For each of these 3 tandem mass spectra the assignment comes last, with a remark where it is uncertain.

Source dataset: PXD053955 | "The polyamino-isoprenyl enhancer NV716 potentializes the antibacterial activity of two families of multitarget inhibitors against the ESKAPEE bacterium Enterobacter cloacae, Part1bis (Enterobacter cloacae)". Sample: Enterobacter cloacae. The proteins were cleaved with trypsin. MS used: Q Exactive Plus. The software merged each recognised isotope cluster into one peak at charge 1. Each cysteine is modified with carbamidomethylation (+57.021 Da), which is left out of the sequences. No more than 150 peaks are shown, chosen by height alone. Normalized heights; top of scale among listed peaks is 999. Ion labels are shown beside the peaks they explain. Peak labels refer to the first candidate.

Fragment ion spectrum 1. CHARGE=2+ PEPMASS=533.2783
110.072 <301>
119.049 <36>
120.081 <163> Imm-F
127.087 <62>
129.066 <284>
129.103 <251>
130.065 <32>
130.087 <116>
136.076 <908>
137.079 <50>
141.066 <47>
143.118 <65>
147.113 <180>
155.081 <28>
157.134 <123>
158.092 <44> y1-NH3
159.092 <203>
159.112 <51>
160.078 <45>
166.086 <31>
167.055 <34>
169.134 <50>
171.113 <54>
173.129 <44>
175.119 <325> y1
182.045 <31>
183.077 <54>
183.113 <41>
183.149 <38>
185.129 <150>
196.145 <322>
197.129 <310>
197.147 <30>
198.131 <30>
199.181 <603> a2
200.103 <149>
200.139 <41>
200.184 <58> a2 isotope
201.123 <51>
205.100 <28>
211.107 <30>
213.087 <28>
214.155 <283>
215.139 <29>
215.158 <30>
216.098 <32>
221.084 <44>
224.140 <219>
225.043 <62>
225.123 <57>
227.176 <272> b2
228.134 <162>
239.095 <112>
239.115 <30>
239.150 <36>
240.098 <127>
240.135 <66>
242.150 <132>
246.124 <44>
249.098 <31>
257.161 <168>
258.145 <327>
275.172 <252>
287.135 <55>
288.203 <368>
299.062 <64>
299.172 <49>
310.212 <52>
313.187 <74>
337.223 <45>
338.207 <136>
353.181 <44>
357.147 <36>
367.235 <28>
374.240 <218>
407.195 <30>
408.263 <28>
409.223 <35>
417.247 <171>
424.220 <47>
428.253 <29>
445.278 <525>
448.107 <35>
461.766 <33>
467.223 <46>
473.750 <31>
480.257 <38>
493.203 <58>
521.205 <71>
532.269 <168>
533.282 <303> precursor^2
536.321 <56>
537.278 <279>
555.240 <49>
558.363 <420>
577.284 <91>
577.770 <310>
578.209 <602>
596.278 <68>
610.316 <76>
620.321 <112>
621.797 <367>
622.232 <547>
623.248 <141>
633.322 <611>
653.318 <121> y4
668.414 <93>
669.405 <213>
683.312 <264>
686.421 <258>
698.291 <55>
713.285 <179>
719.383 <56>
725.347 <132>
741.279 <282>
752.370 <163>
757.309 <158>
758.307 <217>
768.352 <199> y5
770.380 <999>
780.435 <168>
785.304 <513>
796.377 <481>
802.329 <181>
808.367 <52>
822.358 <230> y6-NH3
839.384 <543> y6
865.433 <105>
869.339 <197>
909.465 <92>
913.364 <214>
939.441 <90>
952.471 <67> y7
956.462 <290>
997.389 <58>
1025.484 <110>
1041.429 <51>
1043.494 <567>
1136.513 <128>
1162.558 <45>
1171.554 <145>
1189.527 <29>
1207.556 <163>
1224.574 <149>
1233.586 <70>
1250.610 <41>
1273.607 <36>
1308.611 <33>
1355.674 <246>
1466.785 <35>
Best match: LLADFCK[Carbamyl]R (confidence 0.40)
Observed mass: 1064.542 Da

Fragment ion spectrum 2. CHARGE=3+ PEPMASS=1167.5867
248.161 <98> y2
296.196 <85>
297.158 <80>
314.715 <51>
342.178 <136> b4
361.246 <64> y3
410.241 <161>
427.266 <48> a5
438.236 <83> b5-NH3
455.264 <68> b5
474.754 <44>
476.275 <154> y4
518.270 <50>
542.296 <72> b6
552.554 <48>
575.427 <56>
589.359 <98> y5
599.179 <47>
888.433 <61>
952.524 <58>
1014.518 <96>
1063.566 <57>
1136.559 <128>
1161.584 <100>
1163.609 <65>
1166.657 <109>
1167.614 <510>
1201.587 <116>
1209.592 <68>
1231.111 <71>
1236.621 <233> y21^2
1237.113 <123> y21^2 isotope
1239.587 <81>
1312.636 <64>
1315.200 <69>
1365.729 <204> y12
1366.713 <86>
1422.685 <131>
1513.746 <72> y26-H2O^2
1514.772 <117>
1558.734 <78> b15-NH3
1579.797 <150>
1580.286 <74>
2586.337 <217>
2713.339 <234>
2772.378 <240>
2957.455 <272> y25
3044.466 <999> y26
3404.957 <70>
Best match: GGLNLSNEELAQTFTEWN[Deamidated]KGELNSYLIDITK as its M+2 isotope (confidence 0.35); or GGLNLSNEELAQTFTEWNKGELN[Deamidated]SYLIDITK as its M+2 isotope (confidence 0.25); or GGLNLSNEELAQ[Deamidated]TFTEWNKGELNSYLIDITK as its M+2 isotope (confidence 0.15); or GGLNLSNEELAQTFTEWNKGELNSYLIDITK as its M+3 isotope (confidence 0.10)
Taxon: Enterobacter cloacae; Observed mass: 3499.738 Da (M+2 peak)

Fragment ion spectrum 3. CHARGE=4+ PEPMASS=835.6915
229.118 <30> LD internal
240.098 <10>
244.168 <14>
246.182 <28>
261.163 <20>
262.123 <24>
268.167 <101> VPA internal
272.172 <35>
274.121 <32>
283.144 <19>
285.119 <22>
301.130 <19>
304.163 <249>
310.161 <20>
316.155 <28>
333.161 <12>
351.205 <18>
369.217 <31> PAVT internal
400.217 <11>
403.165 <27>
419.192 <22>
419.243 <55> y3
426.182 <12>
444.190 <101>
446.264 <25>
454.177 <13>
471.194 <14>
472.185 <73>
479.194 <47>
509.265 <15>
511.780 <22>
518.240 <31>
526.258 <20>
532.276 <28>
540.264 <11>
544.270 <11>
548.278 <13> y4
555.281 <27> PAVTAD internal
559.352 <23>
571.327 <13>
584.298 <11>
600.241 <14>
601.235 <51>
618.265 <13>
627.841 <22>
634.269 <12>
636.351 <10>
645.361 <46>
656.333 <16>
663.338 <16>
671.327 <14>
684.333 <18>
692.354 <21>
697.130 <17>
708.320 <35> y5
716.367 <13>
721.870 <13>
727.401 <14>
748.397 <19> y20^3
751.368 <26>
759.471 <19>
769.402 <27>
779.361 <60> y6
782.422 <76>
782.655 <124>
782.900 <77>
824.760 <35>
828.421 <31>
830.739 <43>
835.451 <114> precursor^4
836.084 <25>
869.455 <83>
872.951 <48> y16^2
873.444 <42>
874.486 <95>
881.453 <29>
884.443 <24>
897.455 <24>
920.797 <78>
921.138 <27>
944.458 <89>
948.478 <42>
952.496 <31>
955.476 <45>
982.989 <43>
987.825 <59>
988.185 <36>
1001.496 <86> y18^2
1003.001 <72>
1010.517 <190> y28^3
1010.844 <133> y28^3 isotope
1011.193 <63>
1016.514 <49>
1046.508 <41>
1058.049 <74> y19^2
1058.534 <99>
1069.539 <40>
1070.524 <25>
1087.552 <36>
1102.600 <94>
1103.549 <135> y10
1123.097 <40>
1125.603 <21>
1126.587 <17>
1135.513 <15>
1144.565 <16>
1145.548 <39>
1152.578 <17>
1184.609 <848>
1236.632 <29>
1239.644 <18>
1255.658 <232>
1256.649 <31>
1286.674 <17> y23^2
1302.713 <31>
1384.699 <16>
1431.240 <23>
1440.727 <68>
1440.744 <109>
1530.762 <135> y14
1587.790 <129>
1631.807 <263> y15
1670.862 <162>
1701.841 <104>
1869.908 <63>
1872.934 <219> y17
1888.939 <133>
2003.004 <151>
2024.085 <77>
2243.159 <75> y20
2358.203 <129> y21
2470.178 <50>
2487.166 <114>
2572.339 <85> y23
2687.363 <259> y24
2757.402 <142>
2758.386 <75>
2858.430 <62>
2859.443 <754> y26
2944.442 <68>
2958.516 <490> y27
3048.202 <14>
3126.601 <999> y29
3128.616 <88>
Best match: IVPAVTADTLDKIEQLTGVRDPAGVACEPFR as its M+1 isotope (confidence 0.99)
Theoretical neutral mass: 3337.7340 Da; Bond coverage: 19 of 30; Taxon: Enterobacter cloacae; Observed mass: 3338.737 Da (M+1 peak)